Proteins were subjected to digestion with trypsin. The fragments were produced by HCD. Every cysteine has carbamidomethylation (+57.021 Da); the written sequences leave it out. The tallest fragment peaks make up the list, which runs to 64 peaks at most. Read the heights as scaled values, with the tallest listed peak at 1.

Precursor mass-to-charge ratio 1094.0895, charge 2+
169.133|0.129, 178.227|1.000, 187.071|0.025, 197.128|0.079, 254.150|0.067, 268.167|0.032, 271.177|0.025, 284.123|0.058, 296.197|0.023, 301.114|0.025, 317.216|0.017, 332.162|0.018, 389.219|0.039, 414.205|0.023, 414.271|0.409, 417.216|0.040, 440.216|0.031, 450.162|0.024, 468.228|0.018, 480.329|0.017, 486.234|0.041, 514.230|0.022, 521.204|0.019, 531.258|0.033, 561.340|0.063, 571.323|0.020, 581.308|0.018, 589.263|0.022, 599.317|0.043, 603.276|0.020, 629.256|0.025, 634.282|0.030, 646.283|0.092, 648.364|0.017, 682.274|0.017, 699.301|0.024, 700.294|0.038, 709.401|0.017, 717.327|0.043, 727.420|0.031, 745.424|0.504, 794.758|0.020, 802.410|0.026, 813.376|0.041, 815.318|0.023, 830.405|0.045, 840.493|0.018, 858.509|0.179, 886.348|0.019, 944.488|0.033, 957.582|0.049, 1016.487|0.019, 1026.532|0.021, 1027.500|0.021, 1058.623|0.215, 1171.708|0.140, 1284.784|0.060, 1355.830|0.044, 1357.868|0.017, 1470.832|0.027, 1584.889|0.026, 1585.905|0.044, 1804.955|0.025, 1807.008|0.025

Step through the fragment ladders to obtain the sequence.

The precursor appears at m/z 1094.0895 with charge 2+; its neutral mass is 2186.164 Da.

y ladder as read from the C-terminus, with water plus a proton (19.018) as the base:
y? 317.216: +298.198 = an open gap
y? 414.271: +97.055 = P
y? 561.340: +147.069 = F
y? 648.364: +87.024 = S
y? 745.424: +97.060 = P
y? 858.509: +113.085 = L/I
y? 957.582: +99.073 = V
y? 1058.623: +101.041 = T
y? 1171.708: +113.085 = L/I
y? 1284.784: +113.076 = L/I
y? 1355.830: +71.046 = A
y? 1584.889: +229.059 = maybe D + N; order not shown
y? 1804.955: +220.066 = maybe G + Y; order not shown
Delta (MH+ - last y): 382.22 = an open gap

The b ions, taken from the N-terminus, build up from a proton (1.007):
b? 187.071: +186.064 = maybe W, or A + D, or E + G; order not shown
b? 284.123: +97.052 = P
b? 440.216: +156.093 = maybe R, or G + V; order not shown
b? 603.276: +163.060 = Y
b? 717.327: +114.051 = N
b? 1016.487: +299.160 = maybe L/I + W; order not shown

From b 284.123, y 1804.955 and the neutral mass: 99.10 = V
From b 440.216, y 1804.955 and the neutral mass: 56.99 = G
From b 717.327, y 1355.830 and the neutral mass: 115.02 = D

These steps get as far as [gap 186.064]PVGYNDALLTVLPSFP[gap 298.198], leaving the gaps open. L is written for L/I.

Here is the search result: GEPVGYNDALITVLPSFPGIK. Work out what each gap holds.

186.064 Da is GE, whose residues add up to 186.064.
298.198 Da is GIK, whose residues add up to 298.200.
Its calculated mass is 2186.162 Da, and the precursor gives 2186.164.

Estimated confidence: 99%
Fragment assignments: 169.13 int(PV-CO), 187.07 b2, 197.13 int(PV), 254.15 int(PVG), 268.17 int(PGI), 284.12 b3, 301.11 int(NDA), 317.22 y3, 332.16 int(PSF), 414.27 y4, 417.22 int(PVGY), 440.22 b5, 450.16 int(GYND), 486.23 int(PSFPG), 531.26 int(PVGYN), 561.34 y5, 599.32 int(PSFPGI), 603.28 b6, 646.28 int(PVGYND), 648.36 y6, 699.30 b7-H2O, 700.29 b7-NH3, 717.33 b7, 727.42 y7-H2O, 745.42 y7, 815.32 b8-NH3, 840.49 y8-H2O, 858.51 y8, 886.35 b9-NH3, 957.58 y9, 1016.49 b10, 1058.62 y10, 1171.71 y11, 1284.78 y12, 1355.83 y13, 1470.83 y14, 1584.89 y15, 1585.91 y15 M+1, 1804.96 y17